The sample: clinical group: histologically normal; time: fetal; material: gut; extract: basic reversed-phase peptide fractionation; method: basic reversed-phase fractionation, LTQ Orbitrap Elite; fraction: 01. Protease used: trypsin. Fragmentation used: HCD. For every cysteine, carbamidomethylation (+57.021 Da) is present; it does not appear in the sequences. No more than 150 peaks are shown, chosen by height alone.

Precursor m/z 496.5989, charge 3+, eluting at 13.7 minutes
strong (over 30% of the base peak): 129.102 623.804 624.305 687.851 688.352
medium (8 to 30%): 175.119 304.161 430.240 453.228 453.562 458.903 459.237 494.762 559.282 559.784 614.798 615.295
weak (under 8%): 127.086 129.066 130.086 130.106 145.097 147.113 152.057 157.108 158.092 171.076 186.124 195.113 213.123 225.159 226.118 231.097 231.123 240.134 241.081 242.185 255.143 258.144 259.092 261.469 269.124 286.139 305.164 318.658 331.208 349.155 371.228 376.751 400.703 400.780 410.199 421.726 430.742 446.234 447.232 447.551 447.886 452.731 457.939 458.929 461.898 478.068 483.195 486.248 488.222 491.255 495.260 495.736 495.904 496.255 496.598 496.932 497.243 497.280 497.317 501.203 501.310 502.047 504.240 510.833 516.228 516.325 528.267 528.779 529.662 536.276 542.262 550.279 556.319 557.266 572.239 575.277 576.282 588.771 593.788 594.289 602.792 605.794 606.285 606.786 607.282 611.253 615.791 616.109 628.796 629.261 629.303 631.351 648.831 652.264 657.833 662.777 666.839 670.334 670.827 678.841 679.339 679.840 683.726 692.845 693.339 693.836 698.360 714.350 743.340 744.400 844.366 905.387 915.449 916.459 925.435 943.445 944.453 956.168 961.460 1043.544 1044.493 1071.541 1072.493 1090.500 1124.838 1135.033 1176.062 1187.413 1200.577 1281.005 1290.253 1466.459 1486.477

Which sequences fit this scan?
IKEEEKRAAEER
Certainty: near certain, 99%

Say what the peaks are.
175.119 -> y1 +R, 304.161 -> y2 +E, 504.240 -> y4 +AE, 575.277 -> y5 +A, 430.240 -> y7++ +KR, 494.762 -> y8++ +E, 559.282 -> y9++ +E, 623.804 -> y10++ +E, 687.851 -> y11++ +K, 458.903 -> y11+++, 242.185 -> b2 +IK, 371.228 -> b3 +E, 157.108 -> y1-H2O, 158.092 -> y1-NH3, 557.266 -> y5-H2O, 714.350 -> y6-NH3, 421.726 -> y7-NH3++, 486.248 -> y8-NH3++, 550.279 -> y9-H2O++, 614.798 -> y10-H2O++, 678.841 -> y11-H2O++, 679.339 -> y11-NH3++, 225.159 -> b2-NH3, 496.598 -> parent+++, 231.097 -> internal-EE-CO, 240.134 -> internal-KE-H2O, 241.081 -> internal-EE-H2O, 258.144 -> internal-KE, 259.092 -> internal-EE, 516.228 -> internal-KEEE, 305.164 -> y2 isotope, 430.742 -> y7++ isotope, 459.237 -> y11+++ isotope, 495.260 -> y8++ isotope, 496.932 -> parent+++ isotope, 559.784 -> y9++ isotope, 576.282 -> y5 isotope, 615.295 -> y10-H2O++ isotope, 615.791 -> y10-H2O++ 2nd isotope, 624.305 -> y10++ isotope, 679.840 -> y11-NH3++ isotope, 688.352 -> y11++ isotope